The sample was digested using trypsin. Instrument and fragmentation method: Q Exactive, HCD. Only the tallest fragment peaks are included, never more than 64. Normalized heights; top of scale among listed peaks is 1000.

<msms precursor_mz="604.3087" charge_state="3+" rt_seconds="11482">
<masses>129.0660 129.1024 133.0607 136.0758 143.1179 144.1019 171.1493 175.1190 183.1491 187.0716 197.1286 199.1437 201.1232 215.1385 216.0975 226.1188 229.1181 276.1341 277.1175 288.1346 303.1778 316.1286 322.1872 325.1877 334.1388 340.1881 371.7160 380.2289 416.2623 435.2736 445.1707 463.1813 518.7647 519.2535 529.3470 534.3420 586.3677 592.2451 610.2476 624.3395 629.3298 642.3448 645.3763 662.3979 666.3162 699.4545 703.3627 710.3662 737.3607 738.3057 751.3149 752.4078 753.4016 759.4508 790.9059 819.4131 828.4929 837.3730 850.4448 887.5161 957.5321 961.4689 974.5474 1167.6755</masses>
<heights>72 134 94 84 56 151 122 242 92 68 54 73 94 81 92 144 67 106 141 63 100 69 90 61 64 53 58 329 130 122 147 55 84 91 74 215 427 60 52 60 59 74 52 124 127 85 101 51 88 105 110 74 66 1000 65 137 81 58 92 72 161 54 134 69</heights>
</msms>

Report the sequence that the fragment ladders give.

Charge 3+ and m/z 604.3087 put the neutral mass of the precursor at 1809.904 Da.

Reading from the C-terminal end, the y series starts at water plus a proton (19.018):
y1 175.1190: +156.1012 = R
y2 322.1872: +147.0682 = F
y3 435.2736: +113.0864 = L/I
y4 534.3420: +99.0684 = V
y5 662.3979: +128.0559 = Q
y6 759.4508: +97.0529 = P
y7 887.5161: +128.0653 = Q
y8 974.5474: +87.0313 = S
Subtracting the last y ion from MH+: 836.36 = a gap that this step does not resolve

b fragments, read from the N-terminus, starting with one proton (1.007):
b? 187.0716: +186.0643 = a gap that may be W, or A + D, or E + G (this step gives no order)
b? 334.1388: +147.0672 = F
b? 463.1813: +129.0425 = E
b? 610.2476: +147.0663 = F
b? 738.3057: +128.0581 = Q
b? 837.3730: +99.0673 = V

Combined: [186.0643 Da]FEFQVSQPQVLFR. These steps give only the mass of each gap. Read L as L or I.

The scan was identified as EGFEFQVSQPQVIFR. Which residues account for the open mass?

Gap 186.0643 -> EG (186.064)
Peptide mass: 1809.905 Da (calculated).

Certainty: 0.99
Interpreted peaks: 759.4508 (y6); 380.2289 (y6++); 175.1190 (y1); 534.3420 (y4); 445.1707 (b4-H2O); 226.1188 (int. QP); 277.1175 (int. FE); 974.5474 (y8); 662.3979 (y5); 435.2736 (y3); 276.1341 (int. FQ); 738.3057 (b6); 216.0975 (int. SQ); 322.1872 (y2); 887.5161 (y7); 316.1286 (b3-H2O); 187.0716 (b2); 334.1388 (b3); 325.1877 (int. PQV); 592.2451 (b5-H2O); 837.3730 (b7); 371.7160 (y6-NH3++); 463.1813 (b4); 610.2476 (b5); 645.3763 (y5-NH3)